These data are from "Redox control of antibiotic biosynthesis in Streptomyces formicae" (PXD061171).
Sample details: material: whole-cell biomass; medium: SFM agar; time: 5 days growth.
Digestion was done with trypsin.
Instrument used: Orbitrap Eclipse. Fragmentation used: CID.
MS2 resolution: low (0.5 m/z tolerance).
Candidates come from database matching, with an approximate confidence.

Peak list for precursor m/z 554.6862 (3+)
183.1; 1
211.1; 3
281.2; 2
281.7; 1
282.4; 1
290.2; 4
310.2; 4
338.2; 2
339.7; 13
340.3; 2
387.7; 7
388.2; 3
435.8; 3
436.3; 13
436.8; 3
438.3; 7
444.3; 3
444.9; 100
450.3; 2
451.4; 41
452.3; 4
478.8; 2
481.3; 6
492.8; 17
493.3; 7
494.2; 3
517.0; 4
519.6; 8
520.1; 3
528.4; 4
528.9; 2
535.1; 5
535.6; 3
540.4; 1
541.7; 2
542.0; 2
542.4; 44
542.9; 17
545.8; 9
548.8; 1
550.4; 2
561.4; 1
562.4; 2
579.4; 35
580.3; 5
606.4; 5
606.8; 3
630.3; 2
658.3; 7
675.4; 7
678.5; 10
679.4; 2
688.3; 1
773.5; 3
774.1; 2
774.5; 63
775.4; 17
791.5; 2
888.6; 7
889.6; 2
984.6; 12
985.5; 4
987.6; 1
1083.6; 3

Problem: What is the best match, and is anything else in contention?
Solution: [TMTpro]-LEQVPIVQK[TMTpro]
Estimated probability: 0.99
Runners-up: -

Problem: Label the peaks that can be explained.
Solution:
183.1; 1 [unassigned]
211.1; 3 [unassigned]
281.2; 2 [unassigned]
281.7; 1 [unassigned]
282.4; 1 [unassigned]
290.2; 4 [y2²⁺]
310.2; 4 [unassigned]
338.2; 2 [unassigned]
339.7; 13 [y3²⁺]
340.3; 2 [unassigned]
387.7; 7 [unassigned]
388.2; 3 [unassigned]
435.8; 3 [unassigned]
436.3; 13 [b5²⁺]
436.8; 3 [unassigned]
438.3; 7 [unassigned]
444.3; 3 [unassigned]
444.9; 100 [y5²⁺]
450.3; 2 [unassigned]
451.4; 41 [y1]
452.3; 4 [y1 iso1]
478.8; 2 [unassigned]
481.3; 6 [unassigned]
492.8; 17 [b6²⁺]
493.3; 7 [unassigned]
494.2; 3 [unassigned]
517.0; 4 [unassigned]
519.6; 8 [unassigned]
520.1; 3 [unassigned]
528.4; 4 [unassigned]
528.9; 2 [unassigned]
535.1; 5 [unassigned]
535.6; 3 [unassigned]
540.4; 1 [unassigned]
541.7; 2 [unassigned]
542.0; 2 [unassigned]
542.4; 44 [b7²⁺]
542.9; 17 [unassigned]
545.8; 9 [unassigned]
548.8; 1 [unassigned]
550.4; 2 [unassigned]
561.4; 1 [unassigned]
562.4; 2 [y2-NH3]
579.4; 35 [y2]
580.3; 5 [y2 iso1]
606.4; 5 [b8²⁺]
606.8; 3 [unassigned]
630.3; 2 [unassigned]
658.3; 7 [b3-NH3]
675.4; 7 [b3]
678.5; 10 [y3]
679.4; 2 [y3 iso1]
688.3; 1 [unassigned]
773.5; 3 [unassigned]
774.1; 2 [unassigned]
774.5; 63 [b4]
775.4; 17 [b4 iso1]
791.5; 2 [y4]
888.6; 7 [y5]
889.6; 2 [y5 iso1]
984.6; 12 [b6]
985.5; 4 [b6 iso1]
987.6; 1 [unassigned]
1083.6; 3 [b7]

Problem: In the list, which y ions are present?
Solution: y1, y2, y3, y4 and y5.

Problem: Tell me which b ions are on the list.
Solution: b3, b4, b5, b6, b7 and b8.